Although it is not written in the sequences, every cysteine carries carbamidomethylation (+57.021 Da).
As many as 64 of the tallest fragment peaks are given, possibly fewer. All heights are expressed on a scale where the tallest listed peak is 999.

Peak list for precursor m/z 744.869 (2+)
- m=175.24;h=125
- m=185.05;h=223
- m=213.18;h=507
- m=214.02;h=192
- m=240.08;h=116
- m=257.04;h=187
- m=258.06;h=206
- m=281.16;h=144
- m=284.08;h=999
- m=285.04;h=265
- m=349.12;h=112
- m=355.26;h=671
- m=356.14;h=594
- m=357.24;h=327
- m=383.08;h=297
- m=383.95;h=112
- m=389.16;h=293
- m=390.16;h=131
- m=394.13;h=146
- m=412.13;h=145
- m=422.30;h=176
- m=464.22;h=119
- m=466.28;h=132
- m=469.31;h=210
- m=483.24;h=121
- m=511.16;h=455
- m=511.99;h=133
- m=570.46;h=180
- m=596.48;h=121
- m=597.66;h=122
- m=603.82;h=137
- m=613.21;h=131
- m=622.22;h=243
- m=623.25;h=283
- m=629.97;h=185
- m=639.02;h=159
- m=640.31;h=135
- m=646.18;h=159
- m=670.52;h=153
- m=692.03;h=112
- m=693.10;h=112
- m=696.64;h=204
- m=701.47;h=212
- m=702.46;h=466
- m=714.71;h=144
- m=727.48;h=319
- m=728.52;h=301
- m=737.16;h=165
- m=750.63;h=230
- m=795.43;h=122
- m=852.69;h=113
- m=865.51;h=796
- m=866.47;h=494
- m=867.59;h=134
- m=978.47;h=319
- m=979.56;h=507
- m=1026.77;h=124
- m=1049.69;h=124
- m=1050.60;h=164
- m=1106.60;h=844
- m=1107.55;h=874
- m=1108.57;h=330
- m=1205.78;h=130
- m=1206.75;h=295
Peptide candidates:
1) PDAVGAIDQGTTSTR - confident
Formula: C60H101N19O25; Theoretical neutral mass: 1487.7216 Da; Explained intensity: 45%; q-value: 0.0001; Species: Methylorubrum extorquens; Residues whose order the peaks leave open: D8-Q9, G10-T11, T12-T14
Identified fragments: 175.24 is y1+, 464.22 is y4+, 622.22 is y6+, 865.51 is y8+, 978.47 is y9+, 1049.69 is y10+, 1106.60 is y11+, 1205.78 is y12+, 639.02 is y13++, 696.64 is y14++, 213.18 is b2+, 284.08 is b3+, 383.08 is b4+, 511.16 is b6+, 258.06 is y2-H2O+, 422.30 is b5-H2O+, 185.05 is a2+, 355.26 is a4+, 412.13 is a5+, 483.24 is a6+, 511.99 is b6+ isotope, 866.47 is y8+ isotope

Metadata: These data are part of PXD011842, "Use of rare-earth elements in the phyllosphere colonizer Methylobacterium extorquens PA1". Organism: Methylorubrum extorquens PA1. Sample conditions: strain: PA1; material: bacterial cells; setting: in planta (Arabidopsis thaliana phyllosphere). Protein cleavage by trypsin. MS instrument: Orbitrap Fusion | fragmentation: HCD. The fragment scans are low resolution (about ±0.5 m/z).